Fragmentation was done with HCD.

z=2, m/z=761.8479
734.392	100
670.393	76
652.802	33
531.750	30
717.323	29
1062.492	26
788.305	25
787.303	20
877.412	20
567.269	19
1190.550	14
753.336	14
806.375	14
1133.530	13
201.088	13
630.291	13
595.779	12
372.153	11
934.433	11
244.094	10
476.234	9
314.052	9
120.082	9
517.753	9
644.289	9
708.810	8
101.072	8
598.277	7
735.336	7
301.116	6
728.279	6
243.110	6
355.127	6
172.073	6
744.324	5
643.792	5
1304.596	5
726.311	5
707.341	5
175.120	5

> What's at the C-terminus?
The residue is alanine (A).

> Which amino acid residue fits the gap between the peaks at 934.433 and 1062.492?
The separation is 128.059, consistent with glutamine (Q) at residue mass 128.059.

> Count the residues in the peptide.
It has 16 residues.

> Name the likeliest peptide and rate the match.
FGQGAHHAAGQAGNEA (confidence 0.95)

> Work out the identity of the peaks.
imm(Q) 101.072, imm(F) 120.082, internal-GN 172.073, y2-H2O+ 201.088, internal-GQG 243.110, internal-NE 244.094, internal-GNE 301.116, y4-H2O+ 372.153, b11++ 531.750, b12++ 567.269, b13++ 595.779, b6+ 598.277, b14-H2O++ 643.792, b14-NH3++ 644.289, b14++ 652.802, a7+ 707.341, b15-NH3++ 708.810, y8+ 717.323, b7+ 735.336, precursor-NH3++ 753.336, b8+ 806.375, b9+ 877.412, b10+ 934.433, b11+ 1062.492, b12+ 1133.530, b13+ 1190.550, b14+ 1304.596

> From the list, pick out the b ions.
b6, b7, b8, b9, b10, b11, b12, b13 and b14.